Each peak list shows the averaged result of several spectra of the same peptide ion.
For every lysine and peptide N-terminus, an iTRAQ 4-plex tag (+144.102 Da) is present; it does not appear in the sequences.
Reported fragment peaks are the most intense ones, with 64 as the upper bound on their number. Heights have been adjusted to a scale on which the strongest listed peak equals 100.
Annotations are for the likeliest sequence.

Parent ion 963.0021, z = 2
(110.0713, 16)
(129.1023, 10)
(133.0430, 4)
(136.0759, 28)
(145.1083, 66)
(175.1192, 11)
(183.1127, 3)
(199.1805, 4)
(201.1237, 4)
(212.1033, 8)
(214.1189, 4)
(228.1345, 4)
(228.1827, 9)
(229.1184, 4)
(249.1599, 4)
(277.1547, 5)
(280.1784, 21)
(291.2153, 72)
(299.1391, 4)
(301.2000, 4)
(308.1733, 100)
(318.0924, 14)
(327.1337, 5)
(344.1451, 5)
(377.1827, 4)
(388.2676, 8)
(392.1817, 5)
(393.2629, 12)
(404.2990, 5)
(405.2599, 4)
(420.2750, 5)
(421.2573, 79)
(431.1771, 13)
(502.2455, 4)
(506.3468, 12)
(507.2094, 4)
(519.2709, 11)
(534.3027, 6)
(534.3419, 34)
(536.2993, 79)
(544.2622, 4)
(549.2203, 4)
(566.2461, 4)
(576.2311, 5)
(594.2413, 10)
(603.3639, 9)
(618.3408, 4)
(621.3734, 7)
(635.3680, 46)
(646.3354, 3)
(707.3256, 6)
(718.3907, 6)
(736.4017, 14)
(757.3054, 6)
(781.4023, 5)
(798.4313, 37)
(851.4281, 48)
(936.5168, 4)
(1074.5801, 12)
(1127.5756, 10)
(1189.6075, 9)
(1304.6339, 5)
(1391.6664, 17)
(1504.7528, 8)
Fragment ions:
291.2153 → y1 +K
536.2993 → y3 +NM
635.3680 → y4 +V
798.4313 → y5 +Y
1074.5801 → y7 +LY
1189.6075 → y8 +D
1304.6339 → y9 +D
1391.6664 → y10 +S
1504.7528 → y11 +I
308.1733 → b1 +Y
421.2573 → b2 +I
534.3419 → b3 +I
621.3734 → b4 +S
736.4017 → b5 +D
851.4281 → b6 +D
1127.5756 → b8 +LY
519.2709 → y3-NH3
618.3408 → y4-NH3
781.4023 → y5-NH3
603.3639 → b4-H2O
718.3907 → b5-H2O
280.1784 → a1
393.2629 → a2
506.3468 → a3
183.1127 → internal-IS-H2O
201.1237 → internal-IS
214.1189 → internal-VN
229.1184 → internal-DL
249.1599 → internal-LY-CO
277.1547 → internal-LY
299.1391 → internal-YY-CO
318.0924 → internal-SDD
327.1337 → internal-YY
344.1451 → internal-DDL
377.1827 → internal-YVN
392.1817 → internal-DLY
431.1771 → internal-ISDD
507.2094 → internal-DDLY
136.0759 → Imm-Y
145.1083 → tag ion
Peptide call: YIISDDLYYVNMK, 0.99
Molecular formula: C84[13C]6H137N17[15N]2O25S; Calculated monoisotopic mass: 1923.9896 Da; Share of listed intensity explained: 85%; Organism: Plasmodium falciparum; Stretches of unproven order: L7-Y8, N11-M12

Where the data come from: The sample analysed here came from Plasmodium falciparum. The spectra were recorded with HCD fragmentation.